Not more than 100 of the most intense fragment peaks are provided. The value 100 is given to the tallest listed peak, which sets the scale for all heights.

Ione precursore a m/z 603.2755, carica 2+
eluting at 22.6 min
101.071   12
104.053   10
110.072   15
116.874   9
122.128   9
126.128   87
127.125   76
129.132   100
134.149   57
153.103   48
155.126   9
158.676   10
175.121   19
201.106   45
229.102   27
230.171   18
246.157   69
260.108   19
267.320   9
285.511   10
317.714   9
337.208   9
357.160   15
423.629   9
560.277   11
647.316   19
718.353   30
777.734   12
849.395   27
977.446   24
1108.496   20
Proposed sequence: PMQMASAQDAR (prob. 99%)
Modifications: none; Formula: C47H80N16O17S2; Calculated mass: 1204.5329 Da; Precursor error: +3.0 ppm; Backbone bonds with an ion: 8 of 10; Peptide ends: one end was not made by the enzyme; Residues whose order the peaks leave open: A7-D9
Peaks accounted for: 101.071 (Imm-Q); 104.053 (Imm-M); 175.121 (y_1); 201.106 (a_2); 229.102 (b_2); 246.157 (y_2); 357.160 (b_3); 560.277 (y_5); 647.316 (y_6); 718.353 (y_7); 849.395 (y_8); 977.446 (y_9); 1108.496 (y_10)

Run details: The sample material stems from Mus musculus. Recorded for this sample: material: medial prefrontal cortex. The digestion used trypsin. These spectra were measured on Orbitrap Fusion Lumos.